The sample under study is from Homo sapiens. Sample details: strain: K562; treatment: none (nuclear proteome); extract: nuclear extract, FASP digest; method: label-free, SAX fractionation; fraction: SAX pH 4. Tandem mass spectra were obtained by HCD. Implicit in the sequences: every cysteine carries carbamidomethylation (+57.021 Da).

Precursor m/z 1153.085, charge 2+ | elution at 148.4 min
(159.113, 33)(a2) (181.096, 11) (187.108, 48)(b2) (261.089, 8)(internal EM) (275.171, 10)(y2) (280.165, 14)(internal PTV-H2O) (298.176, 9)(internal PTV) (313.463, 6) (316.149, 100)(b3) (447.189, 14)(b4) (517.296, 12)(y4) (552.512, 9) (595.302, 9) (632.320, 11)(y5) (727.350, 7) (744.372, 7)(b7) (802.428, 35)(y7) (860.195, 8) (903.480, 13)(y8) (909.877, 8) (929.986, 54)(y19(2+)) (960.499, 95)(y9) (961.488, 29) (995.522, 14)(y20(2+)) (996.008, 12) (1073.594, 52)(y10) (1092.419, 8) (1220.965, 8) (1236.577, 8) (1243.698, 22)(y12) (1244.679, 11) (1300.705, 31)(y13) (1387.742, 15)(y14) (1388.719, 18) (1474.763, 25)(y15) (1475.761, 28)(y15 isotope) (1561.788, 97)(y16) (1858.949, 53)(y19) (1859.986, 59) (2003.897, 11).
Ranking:
  SVEMPTVSSSGGIIGTGIDELQK (confidence 99%)
Modified residues: none
Elemental formula: C97H165N25O37S
Calculated mass: 2304.1519 Da
Cleavages seen: 15 of 22
From protein: Zinc finger protein 281 (ZNF281, Q9Y2X9)
Protein's organism: Homo sapiens
Order not shown by the fragments: S1-V2, P5-V7, G12-I13, G17-I18, E20-L21, Q22-K23